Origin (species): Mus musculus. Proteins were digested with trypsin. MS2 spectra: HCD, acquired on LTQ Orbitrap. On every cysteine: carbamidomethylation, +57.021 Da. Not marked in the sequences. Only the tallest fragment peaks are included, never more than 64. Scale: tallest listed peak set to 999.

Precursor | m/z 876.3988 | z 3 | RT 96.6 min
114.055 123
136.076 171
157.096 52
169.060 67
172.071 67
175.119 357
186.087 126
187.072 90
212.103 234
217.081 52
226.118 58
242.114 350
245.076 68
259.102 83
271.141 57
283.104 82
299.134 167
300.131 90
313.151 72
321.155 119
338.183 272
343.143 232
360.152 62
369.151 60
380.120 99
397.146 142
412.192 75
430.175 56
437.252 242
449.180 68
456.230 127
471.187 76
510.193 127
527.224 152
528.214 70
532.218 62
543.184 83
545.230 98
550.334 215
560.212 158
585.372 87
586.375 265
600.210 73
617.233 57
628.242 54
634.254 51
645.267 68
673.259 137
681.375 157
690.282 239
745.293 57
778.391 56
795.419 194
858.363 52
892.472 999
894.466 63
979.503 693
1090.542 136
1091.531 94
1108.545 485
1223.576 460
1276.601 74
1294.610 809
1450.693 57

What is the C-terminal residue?
Residue: arginine (R).

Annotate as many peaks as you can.
892.47 (y7+), 1294.61 (y11+), 979.50 (y8+), 1108.55 (y9+), 1223.58 (y10+), 175.12 (y1+), 242.11 (b2+), 338.18 (y2+), 437.25 (y3+), 690.28 (b6+), 212.10 (internal PN), 343.14 (internal PNM), 550.33 (y4+), 795.42 (y6+), 136.08 (imm(Y)), 299.13 (b3+), 681.38 (y5+), 527.22 (b5+), 673.26 (b6-NH3+), 1090.54 (y9-H2O+), 456.23 (internal PNML), 510.19 (b5-NH3+), 186.09 (internal QG), 114.06 (b1+), 321.16 (y2-NH3+), 187.07 (internal AD), 300.13 (internal QGN), 259.10 (internal SNG), 1276.60 (y11-H2O+), 245.08 (internal DE), 449.18 (internal GNNY), 172.07 (internal GN), 360.15 (internal TSNG), 1450.69 (y13+), 271.14 (a3+), 778.39 (y6-NH3+), 430.18 (internal SPNM), 157.10 (internal GV), 217.08 (internal ES)

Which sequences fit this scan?
(ac)-AQGNNYGQTSNGVADESPNMLVYR
Reliability: 99%
Competing matches: none in contention

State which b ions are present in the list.
b1, b2, b3, b5 and b6.

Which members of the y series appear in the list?
y1, y2, y3, y4, y5, y6, y7, y8, y9, y10, y11 and y13.

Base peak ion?
Ion y7+ is the peak at m/z 892.472: the last 7 residues (PNMLVYR), charge 1+.

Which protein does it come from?
Regulator of G-protein signaling 7 (Rgs7, O54829), residues 2 to 25.